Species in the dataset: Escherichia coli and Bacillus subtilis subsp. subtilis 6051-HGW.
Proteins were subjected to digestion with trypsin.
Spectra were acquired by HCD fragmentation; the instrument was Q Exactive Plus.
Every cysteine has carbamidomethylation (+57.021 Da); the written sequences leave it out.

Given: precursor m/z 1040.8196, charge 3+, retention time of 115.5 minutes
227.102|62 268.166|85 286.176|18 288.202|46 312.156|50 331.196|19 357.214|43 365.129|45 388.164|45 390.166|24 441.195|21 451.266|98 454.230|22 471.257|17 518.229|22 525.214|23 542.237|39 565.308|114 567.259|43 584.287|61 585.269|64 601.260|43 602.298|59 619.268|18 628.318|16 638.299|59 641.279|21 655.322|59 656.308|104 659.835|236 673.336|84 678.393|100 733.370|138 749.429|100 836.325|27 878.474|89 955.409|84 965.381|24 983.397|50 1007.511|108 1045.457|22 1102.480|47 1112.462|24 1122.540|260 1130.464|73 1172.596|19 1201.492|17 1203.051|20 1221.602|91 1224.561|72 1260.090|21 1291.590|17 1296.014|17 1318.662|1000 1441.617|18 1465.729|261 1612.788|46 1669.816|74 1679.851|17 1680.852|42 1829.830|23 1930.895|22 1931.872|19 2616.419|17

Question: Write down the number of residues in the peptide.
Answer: Length: 28 residues.

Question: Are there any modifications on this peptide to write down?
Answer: None.

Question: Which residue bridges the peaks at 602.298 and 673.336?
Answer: Delta = 71.038; match: alanine (A) (residue mass 71.037).

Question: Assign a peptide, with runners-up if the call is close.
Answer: ATIANMAPEYGATCGFFPVDEEALNYLR
Conf.: 99%

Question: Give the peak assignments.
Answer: 288.202: y2+ | 451.266: y3+ | 565.308: y4+ | 678.393: y5+ | 749.429: y6+ | 878.474: y7+ | 1007.511: y8+ | 1122.540: y9+ | 1221.602: y10+ | 1318.662: y11+ | 659.835: y11++ | 1465.729: y12+ | 733.370: y12++ | 1612.788: y13+ | 1669.816: y14+ | 1829.830: y15+ | 1930.895: y16+ | 1224.561: y21++ | 1260.090: y22++ | 286.176: b3+ | 357.214: b4+ | 471.257: b5+ | 602.298: b6+ | 673.336: b7+ | 1291.590: b13+ | 268.166: b3-H2O+ | 454.230: b5-NH3+ | 584.287: b6-H2O+ | 585.269: b6-NH3+ | 655.322: b7-H2O+ | 656.308: b7-NH3+ | 1045.457: b10-NH3+ | 1102.480: b11-NH3+ | 227.102: internal PE | 312.156: internal PVD | 365.129: internal CGF | 388.164: internal ANMA | 390.166: internal PEY | 441.195: internal PVDE | 619.268: internal PEYGAT | 641.279: internal PVDEEA

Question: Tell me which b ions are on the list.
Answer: b3, b4, b5, b6, b7 and b13.

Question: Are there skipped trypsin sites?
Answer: No site was missed.

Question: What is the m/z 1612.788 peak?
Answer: mz=1612.788; ion=y13+; description=the last 13 residues (FFPVDEEALNYLR), charge 1+